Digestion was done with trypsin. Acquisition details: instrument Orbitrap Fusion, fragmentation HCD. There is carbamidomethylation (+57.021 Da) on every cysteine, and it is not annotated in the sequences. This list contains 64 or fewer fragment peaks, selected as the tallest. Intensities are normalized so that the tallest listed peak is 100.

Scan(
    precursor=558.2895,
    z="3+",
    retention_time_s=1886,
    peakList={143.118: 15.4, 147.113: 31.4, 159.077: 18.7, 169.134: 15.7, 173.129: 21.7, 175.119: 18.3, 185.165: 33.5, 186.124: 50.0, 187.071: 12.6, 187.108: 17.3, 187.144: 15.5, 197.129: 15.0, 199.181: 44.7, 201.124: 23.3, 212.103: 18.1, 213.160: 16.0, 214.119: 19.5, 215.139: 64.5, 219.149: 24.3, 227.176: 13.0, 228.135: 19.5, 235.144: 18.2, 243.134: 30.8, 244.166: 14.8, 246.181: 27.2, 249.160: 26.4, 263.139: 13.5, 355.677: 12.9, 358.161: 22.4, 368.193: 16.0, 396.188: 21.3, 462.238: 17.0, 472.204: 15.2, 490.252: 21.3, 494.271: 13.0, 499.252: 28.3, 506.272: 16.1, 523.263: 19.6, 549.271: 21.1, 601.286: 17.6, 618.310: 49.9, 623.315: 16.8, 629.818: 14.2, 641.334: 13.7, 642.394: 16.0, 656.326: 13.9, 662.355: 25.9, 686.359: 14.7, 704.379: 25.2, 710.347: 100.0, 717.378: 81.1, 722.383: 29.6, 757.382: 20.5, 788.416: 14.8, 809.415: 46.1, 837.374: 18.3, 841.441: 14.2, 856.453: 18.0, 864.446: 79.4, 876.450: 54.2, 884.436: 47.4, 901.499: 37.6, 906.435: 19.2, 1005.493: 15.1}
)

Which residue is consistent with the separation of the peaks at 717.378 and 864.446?
A residue mass of 147.068, that of phenylalanine (F), matches the observed gap of 147.068.

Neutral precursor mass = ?
A neutral mass of 1671.847 Da follows from (m/z − 1.00728) × 3.

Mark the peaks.
- 147.113: y_1 +K
- 246.181: y_2 +V
- 490.252: y_4 +ED
- 618.310: y_5 +Q
- 717.378: y_6 +V
- 864.446: y_7 +F
- 187.071: b_2 +DA
- 499.252: b_5 +KPS
- 710.347: b_7 +PN
- 355.677: b_7^2
- 809.415: b_8 +V
- 601.286: y_5-NH3
- 159.077: a_2
- 396.188: int. PSPN
- 472.204: int. VQED

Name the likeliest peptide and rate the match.
DAKPSPNVFVQEDVK [0.99]

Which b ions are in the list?
b2, b5, b7 and b8.

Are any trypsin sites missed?
The peptide contains none.